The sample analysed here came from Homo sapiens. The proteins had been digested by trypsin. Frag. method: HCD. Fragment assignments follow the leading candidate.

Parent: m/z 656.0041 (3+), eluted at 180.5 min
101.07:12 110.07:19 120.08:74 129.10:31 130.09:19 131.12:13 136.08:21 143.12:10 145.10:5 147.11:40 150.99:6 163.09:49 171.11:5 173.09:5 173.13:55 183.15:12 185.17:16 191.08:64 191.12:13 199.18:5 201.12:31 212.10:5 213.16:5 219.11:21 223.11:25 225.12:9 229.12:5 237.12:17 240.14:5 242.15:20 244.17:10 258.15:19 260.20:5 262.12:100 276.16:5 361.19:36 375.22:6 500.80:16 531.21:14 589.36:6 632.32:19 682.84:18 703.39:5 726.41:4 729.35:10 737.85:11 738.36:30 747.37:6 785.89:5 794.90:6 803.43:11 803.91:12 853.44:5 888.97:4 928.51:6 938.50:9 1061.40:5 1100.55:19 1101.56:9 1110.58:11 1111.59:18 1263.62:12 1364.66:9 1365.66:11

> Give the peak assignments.
147.11 is y1 +K; 276.16 is y2 +E; 375.22 is y3 +V; 589.36 is y5 +TL; 726.41 is y6 +H; 928.51 is y8 +TT; 1100.55 is y10 +GD; 1263.62 is y11 +Y; 632.32 is y11 2+; 1364.66 is y12 +T; 682.84 is y12 2+; 191.08 is b1 +(carb)-F; 262.12 is b2 +A; 361.19 is b3 +V; 703.39 is b6 +LQT; 129.10 is y1-H2O; 130.09 is y1-NH3; 258.15 is y2-H2O; 737.85 is y13-H2O 2+; 738.36 is y13-NH3 2+; 794.90 is y14-NH3 2+; 163.09 is a1; 143.12 is internal-AV-CO; 171.11 is internal-AV; 185.17 is internal-VL-CO; 201.12 is internal-VE-CO; 213.16 is internal-VL; 229.12 is internal-VE; 242.15 is internal-LQ; 101.07 is Imm-Q; 110.07 is Imm-H; 120.08 is Imm-F; 136.08 is Imm-Y; 1365.66 is y12 13C

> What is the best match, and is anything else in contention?
(carb)-FAVLQTYGDTTHTLVEK
Assignment confidence: very strong, 99%